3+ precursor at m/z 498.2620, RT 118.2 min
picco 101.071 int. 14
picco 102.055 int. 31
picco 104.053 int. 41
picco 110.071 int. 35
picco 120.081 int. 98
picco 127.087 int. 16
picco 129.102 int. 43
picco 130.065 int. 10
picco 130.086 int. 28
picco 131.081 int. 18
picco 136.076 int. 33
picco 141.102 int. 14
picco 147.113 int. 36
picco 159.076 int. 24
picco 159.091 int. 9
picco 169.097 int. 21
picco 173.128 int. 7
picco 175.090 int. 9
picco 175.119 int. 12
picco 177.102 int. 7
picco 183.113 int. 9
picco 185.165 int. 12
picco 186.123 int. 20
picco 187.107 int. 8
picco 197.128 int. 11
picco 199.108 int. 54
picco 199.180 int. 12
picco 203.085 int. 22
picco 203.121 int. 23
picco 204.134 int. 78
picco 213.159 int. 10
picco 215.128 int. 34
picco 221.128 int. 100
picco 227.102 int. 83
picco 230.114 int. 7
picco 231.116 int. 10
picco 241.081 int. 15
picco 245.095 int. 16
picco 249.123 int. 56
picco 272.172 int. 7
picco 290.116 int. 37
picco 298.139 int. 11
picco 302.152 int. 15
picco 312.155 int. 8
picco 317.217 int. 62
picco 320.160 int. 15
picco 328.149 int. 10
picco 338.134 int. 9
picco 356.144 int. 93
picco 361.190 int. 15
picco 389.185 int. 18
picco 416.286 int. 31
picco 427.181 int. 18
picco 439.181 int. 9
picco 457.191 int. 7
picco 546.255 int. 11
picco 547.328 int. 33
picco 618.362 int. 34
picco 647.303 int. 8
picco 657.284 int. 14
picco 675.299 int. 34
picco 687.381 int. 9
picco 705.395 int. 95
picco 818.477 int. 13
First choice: TFAPEEISAMVLGK - 0.99
PTMs: none
Monoisotopic mass: 1491.7643 Da
Precursor error: -0.1 ppm
Matched intensity: 81%
Backbone bonds with an ion: 11 of 13
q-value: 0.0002
Species: Brugia malayi
Explained peaks:
picco 101.071 int. 14 unassigned
picco 102.055 int. 31 immonium E
picco 104.053 int. 41 immonium M
picco 110.071 int. 35 unassigned
picco 120.081 int. 98 immonium F
picco 127.087 int. 16 unassigned
picco 129.102 int. 43 y1-H2O
picco 130.065 int. 10 unassigned
picco 130.086 int. 28 y1-NH3
picco 131.081 int. 18 SA-CO internal
picco 136.076 int. 33 unassigned
picco 141.102 int. 14 AP-CO internal
picco 147.113 int. 36 y1
picco 159.076 int. 24 SA internal
picco 159.091 int. 9 unassigned
picco 169.097 int. 21 AP internal
picco 173.128 int. 7 unassigned
picco 175.090 int. 9 AM-CO internal
picco 175.119 int. 12 unassigned
picco 177.102 int. 7 unassigned
picco 183.113 int. 9 unassigned
picco 185.165 int. 12 VL-CO internal
picco 186.123 int. 20 y2-H2O
picco 187.107 int. 8 y2-NH3
picco 197.128 int. 11 unassigned
picco 199.108 int. 54 PE-CO internal
picco 199.180 int. 12 unassigned
picco 203.085 int. 22 AM internal
picco 203.121 int. 23 unassigned
picco 204.134 int. 78 y2
picco 213.159 int. 10 VL internal
picco 215.128 int. 34 unassigned
picco 221.128 int. 100 a2
picco 227.102 int. 83 PE internal
picco 230.114 int. 7 unassigned
picco 231.116 int. 10 b2-H2O
picco 241.081 int. 15 unassigned
picco 245.095 int. 16 unassigned
picco 249.123 int. 56 b2
picco 272.172 int. 7 unassigned
picco 290.116 int. 37 SAM internal
picco 298.139 int. 11 APE internal
picco 302.152 int. 15 b3-H2O
picco 312.155 int. 8 unassigned
picco 317.217 int. 62 y3
picco 320.160 int. 15 b3
picco 328.149 int. 10 unassigned
picco 338.134 int. 9 PEE-H2O internal
picco 356.144 int. 93 PEE internal
picco 361.190 int. 15 unassigned
picco 389.185 int. 18 SAMV internal
picco 416.286 int. 31 y4
picco 427.181 int. 18 APEE internal
picco 439.181 int. 9 unassigned
picco 457.191 int. 7 unassigned
picco 546.255 int. 11 b5
picco 547.328 int. 33 y5
picco 618.362 int. 34 y6
picco 647.303 int. 8 a6
picco 657.284 int. 14 b6-H2O
picco 675.299 int. 34 b6
picco 687.381 int. 9 y7-H2O
picco 705.395 int. 95 y7
picco 818.477 int. 13 y8

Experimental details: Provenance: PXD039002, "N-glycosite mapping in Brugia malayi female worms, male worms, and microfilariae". Taxonomy: Brugia malayi. Sample conditions: material: microfilariae; time: microfilariae; treatment: PNGase F deglycosylation in 18O water; extract: total tryptic peptides (no enrichment). Digested with trypsin. Spectra were recorded on Q Exactive using HCD fragmentation.